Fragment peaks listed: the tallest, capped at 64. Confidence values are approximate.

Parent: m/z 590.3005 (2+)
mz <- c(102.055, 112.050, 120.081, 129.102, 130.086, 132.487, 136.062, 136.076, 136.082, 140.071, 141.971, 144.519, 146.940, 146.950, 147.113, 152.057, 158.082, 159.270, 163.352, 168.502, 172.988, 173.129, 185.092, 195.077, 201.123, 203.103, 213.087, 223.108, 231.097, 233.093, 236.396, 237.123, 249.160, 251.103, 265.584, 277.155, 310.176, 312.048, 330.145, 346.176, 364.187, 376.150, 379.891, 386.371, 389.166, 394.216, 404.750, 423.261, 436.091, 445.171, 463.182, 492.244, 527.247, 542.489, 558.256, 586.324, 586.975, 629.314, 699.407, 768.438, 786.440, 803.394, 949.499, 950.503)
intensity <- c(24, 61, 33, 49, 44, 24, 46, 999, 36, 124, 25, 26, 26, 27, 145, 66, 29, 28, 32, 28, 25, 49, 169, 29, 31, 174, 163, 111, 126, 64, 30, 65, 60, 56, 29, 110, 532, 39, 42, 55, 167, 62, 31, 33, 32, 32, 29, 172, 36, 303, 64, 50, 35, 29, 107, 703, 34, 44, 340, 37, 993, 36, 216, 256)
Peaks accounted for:
a1+: 102.055
y1-H2O+: 129.102
y1-NH3+: 130.086
imm Y: 136.076
y1+: 147.113
internal-SI-CO: 173.129
internal-SI: 201.123
a2+: 203.103
b2-H2O+: 213.087
internal-YS-CO: 223.108
b2+: 231.097
internal-YS-H2O: 233.093
internal-IY-CO: 249.160
internal-YS: 251.103
internal-IY: 277.155
y2+: 310.176
internal-YSI-H2O: 346.176
internal-YSI: 364.187
b3-H2O+: 376.150
y3+: 423.261
b4-H2O+: 463.182
internal-YSIY: 527.247
y4+: 586.324
y5+: 699.407
y6+: 786.440
y7+: 949.499
y7+ isotope: 950.503
Interpretation: ETYSIYIYK - 99%
PTMs: none
Molecular formula: C57H82N10O17
Error: +0.4 ppm
Share of listed intensity explained: 76%
Backbone bonds with an ion: 7 of 8
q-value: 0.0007
Measured neutral mass: 1178.586 Da
Order taken from the database: E1-T2

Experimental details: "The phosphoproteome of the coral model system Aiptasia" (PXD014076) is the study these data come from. The sample is from Exaiptasia diaphana. Experimental condition: material: whole anemones; extract: TiO2 phosphopeptide enrichment after high pH fractionation. Proteins were proteolysed with trypsin. Processing: isotope clusters collapsed and converted to charge 1; other peaks left as measured.